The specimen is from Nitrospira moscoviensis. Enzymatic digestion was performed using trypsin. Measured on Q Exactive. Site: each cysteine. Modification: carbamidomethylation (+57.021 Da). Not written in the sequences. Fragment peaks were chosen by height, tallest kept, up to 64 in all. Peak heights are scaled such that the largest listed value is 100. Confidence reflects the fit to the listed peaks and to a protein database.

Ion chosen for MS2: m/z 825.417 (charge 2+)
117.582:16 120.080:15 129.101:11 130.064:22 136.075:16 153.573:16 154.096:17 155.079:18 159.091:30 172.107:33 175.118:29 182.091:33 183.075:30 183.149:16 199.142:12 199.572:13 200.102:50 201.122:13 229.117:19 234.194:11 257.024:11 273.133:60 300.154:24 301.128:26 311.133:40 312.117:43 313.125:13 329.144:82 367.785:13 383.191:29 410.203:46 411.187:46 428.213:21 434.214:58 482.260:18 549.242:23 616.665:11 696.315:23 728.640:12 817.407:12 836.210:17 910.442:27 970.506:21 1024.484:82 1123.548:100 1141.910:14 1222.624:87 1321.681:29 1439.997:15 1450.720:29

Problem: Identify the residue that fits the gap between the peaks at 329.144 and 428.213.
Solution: The step is 99.069; valine (V) has residue mass 99.068 and matches it.

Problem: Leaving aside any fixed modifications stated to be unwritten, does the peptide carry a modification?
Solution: No.

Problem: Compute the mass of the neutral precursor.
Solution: Multiplying (m/z − 1.00728) by 2 gives a neutral mass of 1648.819 Da.

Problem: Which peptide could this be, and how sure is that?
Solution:
  QAEVVVNTIFDCVR - confident, 99%

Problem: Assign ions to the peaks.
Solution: [(1123.55, "y(9)"), (1222.62, "y(10)"), (1024.48, "y(8)"), (329.14, "b(3)"), (434.21, "y(3)"), (200.10, "b(2)"), (410.20, "b(4)-H2O"), (411.19, "b(4)-NH3"), (312.12, "b(3)-NH3"), (311.13, "b(3)-H2O"), (172.11, "a(2)"), (182.09, "b(2)-H2O"), (183.08, "b(2)-NH3"), (1321.68, "y(11)"), (175.12, "y(1)"), (1450.72, "y(12)"), (910.44, "y(7)"), (300.15, "internal AEV"), (696.32, "y(5)"), (549.24, "y(4)"), (428.21, "b(4)"), (229.12, "internal EV"), (120.08, "immonium F"), (201.12, "internal EV-CO"), (199.14, "internal VV")]

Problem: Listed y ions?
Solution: y1, y3, y4, y5, y7, y8, y9, y10, y11 and y12.

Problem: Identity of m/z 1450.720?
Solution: The ion at m/z 1450.720 is y(12), corresponding to the last 12 residues (EVVVNTIFDCVR), charge 1+.

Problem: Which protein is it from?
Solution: Integration host factor (IHF), DNA-binding protein, beta subunit (ihfB, A0A0K2G866), residues 21 to 34.

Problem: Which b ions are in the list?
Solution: b2, b3 and b4.